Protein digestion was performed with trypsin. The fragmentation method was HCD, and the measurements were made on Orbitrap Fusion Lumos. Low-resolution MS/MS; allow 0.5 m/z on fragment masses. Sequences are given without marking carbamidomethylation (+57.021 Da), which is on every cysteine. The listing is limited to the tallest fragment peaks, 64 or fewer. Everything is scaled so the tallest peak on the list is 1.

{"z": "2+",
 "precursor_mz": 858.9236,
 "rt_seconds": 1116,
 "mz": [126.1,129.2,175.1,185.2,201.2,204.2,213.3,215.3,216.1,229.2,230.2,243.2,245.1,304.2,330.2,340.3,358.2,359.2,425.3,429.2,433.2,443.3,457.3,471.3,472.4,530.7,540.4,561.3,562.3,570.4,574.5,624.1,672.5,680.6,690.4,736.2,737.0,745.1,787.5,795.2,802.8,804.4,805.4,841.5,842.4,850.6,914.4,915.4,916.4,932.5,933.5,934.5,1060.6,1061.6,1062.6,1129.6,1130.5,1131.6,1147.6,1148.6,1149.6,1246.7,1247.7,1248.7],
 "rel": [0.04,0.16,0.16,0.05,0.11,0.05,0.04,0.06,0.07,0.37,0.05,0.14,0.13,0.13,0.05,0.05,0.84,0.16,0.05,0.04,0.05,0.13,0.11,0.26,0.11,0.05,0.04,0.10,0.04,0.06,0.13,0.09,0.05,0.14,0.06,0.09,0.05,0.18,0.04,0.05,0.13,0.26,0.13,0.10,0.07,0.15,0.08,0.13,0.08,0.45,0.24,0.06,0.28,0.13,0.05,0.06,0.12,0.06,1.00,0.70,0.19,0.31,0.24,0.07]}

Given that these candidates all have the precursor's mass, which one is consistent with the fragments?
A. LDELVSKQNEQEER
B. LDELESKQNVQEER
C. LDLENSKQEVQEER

LDELVSKQNEQEER, choice A. The matched b and y ions number 21 for A, 13 for B and 11 for C.

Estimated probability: 0.99
Matched peaks: y1 (175.1); y2 (304.2); y3 (433.2); y4 (561.3); y5 (690.4); y6 (804.4); y7 (932.5); y8 (1060.6); y9 (1147.6); y9++ (574.5); y10 (1246.7); y10++ (624.1); y11++ (680.6); y12++ (745.1); y13++ (802.8); b2 (229.2); b3 (358.2); b4 (471.3); b5 (570.4); y6-NH3 (787.5); y7-H2O (914.4); y7-NH3 (915.4); y9-H2O (1129.6); y9-NH3 (1130.5); b3-H2O (340.3); a2 (201.2); a3 (330.2); a4 (443.3); b3 M+1 (359.2); b4 M+1 (472.4); y4 M+1 (562.3); y6 M+1 (805.4); y7-NH3 M+1 (916.4); y7 M+1 (933.5); y8 M+1 (1061.6); y9-NH3 M+1 (1131.6); y9 M+1 (1148.6); y10 M+1 (1247.7)